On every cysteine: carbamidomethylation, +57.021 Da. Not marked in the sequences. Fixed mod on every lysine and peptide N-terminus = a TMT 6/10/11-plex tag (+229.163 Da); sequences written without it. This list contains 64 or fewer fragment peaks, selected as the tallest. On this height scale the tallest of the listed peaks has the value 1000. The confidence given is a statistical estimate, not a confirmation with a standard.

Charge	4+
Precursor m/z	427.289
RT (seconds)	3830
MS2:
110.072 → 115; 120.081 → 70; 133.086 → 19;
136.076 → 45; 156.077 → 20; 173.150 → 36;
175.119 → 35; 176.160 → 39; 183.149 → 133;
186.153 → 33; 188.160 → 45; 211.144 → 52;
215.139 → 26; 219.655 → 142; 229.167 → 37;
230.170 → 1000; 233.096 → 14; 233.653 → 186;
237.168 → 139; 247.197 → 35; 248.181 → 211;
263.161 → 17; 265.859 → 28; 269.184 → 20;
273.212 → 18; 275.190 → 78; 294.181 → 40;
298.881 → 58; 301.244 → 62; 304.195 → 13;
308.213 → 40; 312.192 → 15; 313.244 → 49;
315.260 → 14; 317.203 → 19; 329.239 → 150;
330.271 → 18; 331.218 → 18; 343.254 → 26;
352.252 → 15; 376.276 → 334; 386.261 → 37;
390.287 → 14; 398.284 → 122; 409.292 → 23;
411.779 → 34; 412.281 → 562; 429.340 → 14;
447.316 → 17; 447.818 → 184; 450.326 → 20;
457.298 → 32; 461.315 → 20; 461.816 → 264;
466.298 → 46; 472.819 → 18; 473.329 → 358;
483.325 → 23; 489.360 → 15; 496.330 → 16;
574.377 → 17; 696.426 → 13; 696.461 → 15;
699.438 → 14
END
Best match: VHKVPLTPK (prob. 99%)
PTMs: only the fixed ones | Matched intensity: 68% | Backbone bonds with an ion: 7 of 8 | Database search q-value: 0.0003
Fragment ions: 376.276 (y1), 473.329 (y2), 237.168 (y2^2), 574.377 (y3), 329.239 (b1), 466.298 (b2), 233.653 (b2^2), 412.281 (b3^2), 275.190 (b3^3), 461.816 (b4^2), 308.213 (b4^3), 301.244 (a1), 183.149 (int(PL-28)), 211.144 (int(PL)), 215.139 (int(LT)), 294.181 (int(PLT-18)), 312.192 (int(PLT)), 110.072 (Imm-H), 230.170 (cleaved tag)

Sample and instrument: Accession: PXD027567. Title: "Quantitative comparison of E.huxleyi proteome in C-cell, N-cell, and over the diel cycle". Source species: Emiliania huxleyi. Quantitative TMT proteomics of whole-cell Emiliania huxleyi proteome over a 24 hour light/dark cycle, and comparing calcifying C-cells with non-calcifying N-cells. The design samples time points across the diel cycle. Cleavage enzyme: trypsin. Spectra were acquired by HCD fragmentation; the instrument was Q Exactive HF.